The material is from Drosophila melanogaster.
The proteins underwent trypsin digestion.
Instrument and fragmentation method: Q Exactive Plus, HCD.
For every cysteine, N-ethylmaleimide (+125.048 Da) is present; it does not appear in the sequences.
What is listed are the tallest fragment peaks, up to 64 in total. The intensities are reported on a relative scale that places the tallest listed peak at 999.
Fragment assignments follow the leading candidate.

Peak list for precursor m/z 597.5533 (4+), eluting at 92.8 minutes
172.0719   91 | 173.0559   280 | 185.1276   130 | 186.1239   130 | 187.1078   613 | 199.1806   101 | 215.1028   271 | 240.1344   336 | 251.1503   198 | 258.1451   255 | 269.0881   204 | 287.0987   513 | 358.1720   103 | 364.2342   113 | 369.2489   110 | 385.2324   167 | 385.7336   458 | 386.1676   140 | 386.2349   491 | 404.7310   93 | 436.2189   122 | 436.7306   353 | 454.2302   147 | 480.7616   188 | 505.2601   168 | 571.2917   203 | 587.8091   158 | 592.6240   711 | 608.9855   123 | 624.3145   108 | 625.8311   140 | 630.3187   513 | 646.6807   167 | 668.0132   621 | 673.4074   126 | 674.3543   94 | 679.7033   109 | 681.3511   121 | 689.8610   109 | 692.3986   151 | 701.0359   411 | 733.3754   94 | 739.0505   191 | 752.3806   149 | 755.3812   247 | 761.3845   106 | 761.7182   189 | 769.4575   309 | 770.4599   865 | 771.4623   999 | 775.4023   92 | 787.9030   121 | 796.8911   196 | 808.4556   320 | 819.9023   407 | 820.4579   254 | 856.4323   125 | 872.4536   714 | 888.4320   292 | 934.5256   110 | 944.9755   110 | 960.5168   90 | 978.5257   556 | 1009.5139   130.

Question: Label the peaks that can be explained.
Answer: {"185.1276": "y1 +R[Label:13C(6)15N(4)]", "369.2489": "y3 +IA", "674.3543": "y6 +ASM[Oxidation]", "775.4023": "y7 +T", "872.4536": "y8 +P", "436.7306": "y8(2+)", "1009.5139": "y9 +H", "505.2601": "y9(2+)", "625.8311": "y11(2+) +IQ", "689.8610": "y12(2+) +Q", "755.3812": "y13(2+) +M", "819.9023": "y14(2+) +E", "888.4320": "y15(2+) +H", "592.6240": "y15(3+)", "944.9755": "y16(2+) +L", "630.3187": "y16(3+)", "668.0132": "y17(3+) +L", "701.0359": "y18(3+) +V", "739.0505": "y19(3+) +N", "173.0559": "b2 +DG", "287.0987": "b3 +N", "386.1676": "b4 +V", "808.4556": "y8-CH4SO", "404.7310": "y8-CH4SO(2+)", "681.3511": "y12-NH3(2+)", "787.9030": "y14-CH4SO(2+)", "856.4323": "y15-CH4SO(2+)", "269.0881": "b3-H2O", "358.1720": "a4", "172.0719": "int. GN", "251.1503": "int. LH", "364.2342": "int. LLH"}

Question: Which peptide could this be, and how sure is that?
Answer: DGNVLLHEMQIQHPTASM[Oxidation]IAR[Label:13C(6)15N(4)]
Posterior probability: 99%

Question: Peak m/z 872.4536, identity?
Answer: m/z 872.4536 represents y8, namely the last 8 residues (PTASMIAR), charge 1+.

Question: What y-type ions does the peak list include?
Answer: y1, y3, y6, y7, y8, y9, y11, y12, y13, y14, y15, y16, y17, y18 and y19.

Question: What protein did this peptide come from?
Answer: Chaperonin containing TCP1 subunit 6 (CCT6, Q9VXQ5), residues 59 to 79.